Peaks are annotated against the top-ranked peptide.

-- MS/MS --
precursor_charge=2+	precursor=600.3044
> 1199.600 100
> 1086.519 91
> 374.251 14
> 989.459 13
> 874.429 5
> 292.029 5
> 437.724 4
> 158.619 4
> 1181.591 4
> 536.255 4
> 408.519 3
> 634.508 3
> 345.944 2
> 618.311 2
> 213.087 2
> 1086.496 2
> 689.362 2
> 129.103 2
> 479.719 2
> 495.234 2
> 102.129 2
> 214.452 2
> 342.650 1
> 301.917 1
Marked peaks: 374.251: y3 +ARK | 618.311: y5 +ED | 689.362: y6 +A | 874.429: y8 +GQ | 437.724: y8²⁺ | 989.459: y9 +D | 495.234: y9²⁺ | 1086.519: y10 +P | 129.103: y1-H2O | 1199.600: precursor | 213.087: internal PD
Top candidate: IPDGQAEDARK
How sure: high, 99%
Calculated mass: 1198.5942 Da | Error: +0.0 ppm | Matched intensity: 87% | Bonds covered: 6 of 10 | Taxon: Escherichia coli

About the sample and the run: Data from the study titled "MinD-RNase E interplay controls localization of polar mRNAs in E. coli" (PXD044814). The sample derives from Escherichia coli. Sample details: strain: chi1488 (minicell-producing); material: minicells (cell poles); extract: anti-GFP pull-down of MS2-GFP-bound RNA, on-bead tryptic digest. Protein digestion was performed with trypsin. The mass spectrometer used for acquisition was Q Exactive Plus. These are deconvoluted peaks, so an ion of higher charge, the precursor included, can appear at its 1+ m/z.